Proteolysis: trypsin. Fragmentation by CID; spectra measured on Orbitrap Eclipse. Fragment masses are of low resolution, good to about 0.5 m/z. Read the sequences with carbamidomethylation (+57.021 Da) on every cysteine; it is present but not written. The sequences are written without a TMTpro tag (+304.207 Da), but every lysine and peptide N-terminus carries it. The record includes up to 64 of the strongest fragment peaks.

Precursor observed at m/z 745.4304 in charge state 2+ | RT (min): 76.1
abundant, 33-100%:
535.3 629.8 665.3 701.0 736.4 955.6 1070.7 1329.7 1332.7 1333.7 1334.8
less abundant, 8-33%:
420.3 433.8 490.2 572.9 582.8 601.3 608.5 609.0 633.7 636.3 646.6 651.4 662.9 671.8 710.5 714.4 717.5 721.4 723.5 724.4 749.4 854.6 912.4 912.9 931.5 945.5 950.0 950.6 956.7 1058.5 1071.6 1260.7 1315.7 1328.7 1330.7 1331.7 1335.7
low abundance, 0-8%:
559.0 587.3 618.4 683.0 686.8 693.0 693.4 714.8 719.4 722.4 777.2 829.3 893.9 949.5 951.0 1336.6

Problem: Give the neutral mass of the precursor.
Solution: (m/z − 1.00728) × 2 = 1488.846 Da.

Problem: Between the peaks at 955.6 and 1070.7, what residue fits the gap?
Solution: Peak-to-peak difference 115.1; matches aspartate (D), residue mass 115.0.

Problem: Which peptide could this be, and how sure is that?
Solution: DDTLPVLTGVR [confident, 99%]

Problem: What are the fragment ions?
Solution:
- 854.6: y8
- 955.6: y9
- 1070.7: y10
- 420.3: b1
- 535.3: b2
- 636.3: b3
- 749.4: b4
- 945.5: b6
- 1058.5: b7
- 1315.7: b10
- 618.4: b3-H2O
- 608.5: a3
- 721.4: a4
- 736.4: p-H2O^2
- 956.7: y9 M+1
- 1071.6: y10 M+1